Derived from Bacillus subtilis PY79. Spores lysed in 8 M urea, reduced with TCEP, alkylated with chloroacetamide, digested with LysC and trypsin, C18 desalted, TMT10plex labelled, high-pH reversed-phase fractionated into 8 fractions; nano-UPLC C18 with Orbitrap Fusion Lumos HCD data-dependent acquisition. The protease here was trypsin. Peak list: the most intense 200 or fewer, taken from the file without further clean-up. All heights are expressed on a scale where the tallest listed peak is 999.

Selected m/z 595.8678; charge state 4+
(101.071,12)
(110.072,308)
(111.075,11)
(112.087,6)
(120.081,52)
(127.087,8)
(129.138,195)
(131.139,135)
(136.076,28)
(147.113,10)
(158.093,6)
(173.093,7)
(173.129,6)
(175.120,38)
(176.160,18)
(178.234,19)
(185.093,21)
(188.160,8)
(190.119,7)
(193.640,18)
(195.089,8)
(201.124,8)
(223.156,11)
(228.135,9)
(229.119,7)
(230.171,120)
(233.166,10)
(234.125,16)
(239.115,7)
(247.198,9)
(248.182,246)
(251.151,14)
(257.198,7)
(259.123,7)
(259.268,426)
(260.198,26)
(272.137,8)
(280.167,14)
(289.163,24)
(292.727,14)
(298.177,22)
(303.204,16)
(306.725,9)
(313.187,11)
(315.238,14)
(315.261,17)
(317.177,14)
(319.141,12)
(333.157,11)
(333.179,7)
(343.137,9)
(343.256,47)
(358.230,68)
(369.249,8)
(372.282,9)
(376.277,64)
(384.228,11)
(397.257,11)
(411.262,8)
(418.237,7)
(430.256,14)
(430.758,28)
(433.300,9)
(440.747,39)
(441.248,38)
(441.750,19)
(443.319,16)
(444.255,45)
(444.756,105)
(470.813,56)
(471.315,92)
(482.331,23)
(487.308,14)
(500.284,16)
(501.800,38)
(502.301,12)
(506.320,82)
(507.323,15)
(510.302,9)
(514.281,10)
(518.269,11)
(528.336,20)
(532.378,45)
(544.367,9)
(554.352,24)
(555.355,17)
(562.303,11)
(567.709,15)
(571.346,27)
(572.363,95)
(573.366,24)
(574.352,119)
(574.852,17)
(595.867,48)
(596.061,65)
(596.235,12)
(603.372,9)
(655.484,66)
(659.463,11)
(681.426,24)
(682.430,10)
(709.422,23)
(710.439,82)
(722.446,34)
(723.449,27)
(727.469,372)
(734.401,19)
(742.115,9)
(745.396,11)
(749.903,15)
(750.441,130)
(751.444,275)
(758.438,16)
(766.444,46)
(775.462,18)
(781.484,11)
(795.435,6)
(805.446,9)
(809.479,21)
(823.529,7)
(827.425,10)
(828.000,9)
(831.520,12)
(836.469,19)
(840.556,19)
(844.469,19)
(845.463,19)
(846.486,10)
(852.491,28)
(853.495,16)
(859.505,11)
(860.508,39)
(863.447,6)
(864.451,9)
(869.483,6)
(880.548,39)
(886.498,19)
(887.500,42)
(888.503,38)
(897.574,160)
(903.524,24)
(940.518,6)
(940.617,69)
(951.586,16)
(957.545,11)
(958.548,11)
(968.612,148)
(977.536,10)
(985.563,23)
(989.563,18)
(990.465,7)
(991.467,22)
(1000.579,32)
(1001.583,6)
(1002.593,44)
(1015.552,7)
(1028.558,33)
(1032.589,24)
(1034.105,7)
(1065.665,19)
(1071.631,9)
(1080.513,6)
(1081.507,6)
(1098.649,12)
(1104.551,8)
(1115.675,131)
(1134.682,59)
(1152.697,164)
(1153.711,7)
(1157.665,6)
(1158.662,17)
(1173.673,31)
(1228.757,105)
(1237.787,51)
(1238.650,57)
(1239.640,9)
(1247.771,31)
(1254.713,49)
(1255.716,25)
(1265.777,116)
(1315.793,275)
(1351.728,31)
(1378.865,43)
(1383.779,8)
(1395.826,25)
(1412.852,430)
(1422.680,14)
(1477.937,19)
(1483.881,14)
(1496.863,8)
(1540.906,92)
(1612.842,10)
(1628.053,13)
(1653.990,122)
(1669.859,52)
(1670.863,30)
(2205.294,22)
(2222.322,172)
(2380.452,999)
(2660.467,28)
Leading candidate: [TMT6plex]-RLLDLGAPSIIVQNEK[TMT6plex]R, probability 99%
Calculated monoisotopic mass: 2379.4368 Da | Error: +2.2 ppm | Bond coverage: 14 of 16 | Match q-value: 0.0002 | From protein: DNA-directed RNA polymerase subunit beta' (rpoC, P37871) | Residues: 270-286 | Precursor neutral mass: 2379.442 Da
Annotated peaks:
  101.071 Q immonium
  112.087 R-NH3 immonium
  129.138 reporter ion
  131.139 reporter ion
  158.093 y1-NH3
  175.120 y1
  193.640 b1²⁺
  230.171 intact tag
  280.167 internal-PSI-H2O
  298.177 internal-PSI
  306.725 b3²⁺
  411.262 internal-PSII
  482.331 b2-NH3
  501.800 y6²⁺
  502.301 y6²⁺ iso1
  532.378 y2
  595.867 precursor⁴⁺
  681.426 b11-NH3²⁺
  710.439 b4-NH3
  727.469 b4
  758.438 y4-NH3
  775.462 y4
  823.529 b5-NH3
  840.556 b5
  880.548 b6-NH3
  886.498 y5-NH3
  897.574 b6
  903.524 y5
  940.617 a7
  951.586 b7-NH3
  968.612 b7
  985.563 y6-NH3
  1002.593 y6
  1065.665 b8
  1098.649 y7-NH3
  1115.675 y7
  1134.682 b9-H2O
  1152.697 b9
  1228.757 y8
  1237.787 a10
  1247.771 b10-H2O
  1265.777 b10
  1315.793 y9
  1378.865 b11
  1395.826 y10-NH3
  1412.852 y10
  1477.937 b12
  1483.881 y11
  1540.906 y12
  1653.990 y13
  2380.452 precursor